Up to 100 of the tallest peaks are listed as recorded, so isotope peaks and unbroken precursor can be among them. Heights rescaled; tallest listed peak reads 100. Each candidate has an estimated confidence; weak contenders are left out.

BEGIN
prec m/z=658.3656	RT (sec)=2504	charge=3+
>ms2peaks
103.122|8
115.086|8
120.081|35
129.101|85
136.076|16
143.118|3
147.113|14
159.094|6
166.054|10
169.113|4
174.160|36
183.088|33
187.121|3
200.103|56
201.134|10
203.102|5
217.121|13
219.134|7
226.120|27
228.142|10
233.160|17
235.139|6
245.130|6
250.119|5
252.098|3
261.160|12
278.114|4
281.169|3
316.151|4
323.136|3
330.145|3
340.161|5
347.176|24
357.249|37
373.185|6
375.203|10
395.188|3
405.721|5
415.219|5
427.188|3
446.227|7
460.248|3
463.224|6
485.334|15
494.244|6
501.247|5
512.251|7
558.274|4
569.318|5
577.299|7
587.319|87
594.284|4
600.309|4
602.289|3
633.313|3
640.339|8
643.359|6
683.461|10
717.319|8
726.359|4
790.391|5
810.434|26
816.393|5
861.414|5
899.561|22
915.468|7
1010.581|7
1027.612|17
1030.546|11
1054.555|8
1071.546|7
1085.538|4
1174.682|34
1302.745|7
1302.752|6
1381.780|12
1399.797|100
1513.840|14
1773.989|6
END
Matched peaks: 147.11: y1+ | 357.25: y3+ | 899.56: y8+ | 1027.61: y9+ | 1174.68: y10+ | 1302.75: y11+ | 1399.80: y12+ | 1513.84: y13+ | 1773.99: y15+ | 200.10: b2+ | 347.18: b3+ | 129.10: y1-H2O+ | 1010.58: y9-NH3+ | 643.36: y11-NH3++ | 1381.78: y12-H2O+ | 330.15: b3-NH3+ | 316.15: internal-TDV | 340.16: internal-NPQ | 373.19: internal-PQF | 375.20: internal-FLN | 415.22: internal-TDVV | 501.25: internal-PQFQ | 717.32: internal-PQFQTD | 120.08: imm F
Sequences that fit:
- AQFLNPQFQTDVVKPLK (0.99)
Formula: C92H145N23O25; Monoisotopic mass: 1972.0782 Da; Error: -1.6 ppm; Backbone bonds with an ion: 10 of 16; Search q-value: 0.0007; Order taken from the database: A1-Q2, T10-K14, P15-L16

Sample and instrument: Proteolysis was carried out with trypsin.